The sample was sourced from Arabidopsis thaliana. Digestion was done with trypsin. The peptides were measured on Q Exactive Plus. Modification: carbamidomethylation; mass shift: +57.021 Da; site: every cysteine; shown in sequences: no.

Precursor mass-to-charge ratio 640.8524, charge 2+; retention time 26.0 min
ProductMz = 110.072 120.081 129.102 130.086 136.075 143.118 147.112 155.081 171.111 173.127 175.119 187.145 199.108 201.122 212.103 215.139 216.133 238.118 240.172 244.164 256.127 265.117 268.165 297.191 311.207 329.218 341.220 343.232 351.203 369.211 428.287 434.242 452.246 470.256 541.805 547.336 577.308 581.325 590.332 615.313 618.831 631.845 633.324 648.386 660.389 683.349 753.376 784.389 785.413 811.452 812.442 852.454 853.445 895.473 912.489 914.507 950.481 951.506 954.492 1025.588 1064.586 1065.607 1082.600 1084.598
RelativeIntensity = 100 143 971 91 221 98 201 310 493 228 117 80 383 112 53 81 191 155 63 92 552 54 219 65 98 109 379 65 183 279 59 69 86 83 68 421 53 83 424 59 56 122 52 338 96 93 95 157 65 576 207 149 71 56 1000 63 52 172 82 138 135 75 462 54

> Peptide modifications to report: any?
Negative.

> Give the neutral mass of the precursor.
It is 1279.690 Da, since (m/z − 1.00728) × 2 gives that value.

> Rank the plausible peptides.
  TPGLTYTPFRK	0.99

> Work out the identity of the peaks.
147.112 [y1] | 547.336 [y4] | 648.386 [y5] | 811.452 [y6] | 912.489 [y7] | 1025.588 [y8] | 1082.600 [y9] | 541.805 [y9++] | 590.332 [y10++] | 199.108 [b2] | 256.127 [b3] | 369.211 [b4] | 470.256 [b5] | 633.324 [b6] | 129.102 [y1-H2O] | 130.086 [y1-NH3] | 895.473 [y7-NH3] | 1064.586 [y9-H2O] | 581.325 [y10-H2O++] | 238.118 [b3-H2O] | 351.203 [b4-H2O] | 452.246 [b5-H2O] | 615.313 [b6-H2O] | 171.111 [a2] | 341.220 [a4] | 631.845 [prec-H2O++] | 155.081 [int(PG)] | 187.145 [int(LT-CO)] | 215.139 [int(LT)] | 265.117 [int(TY)] | 268.165 [int(PGL)] | 120.081 [immonium F] | 136.075 [immonium Y]

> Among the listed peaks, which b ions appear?
b2, b3, b4, b5 and b6.

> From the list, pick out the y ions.
y1, y4, y5, y6, y7, y8, y9 and y10.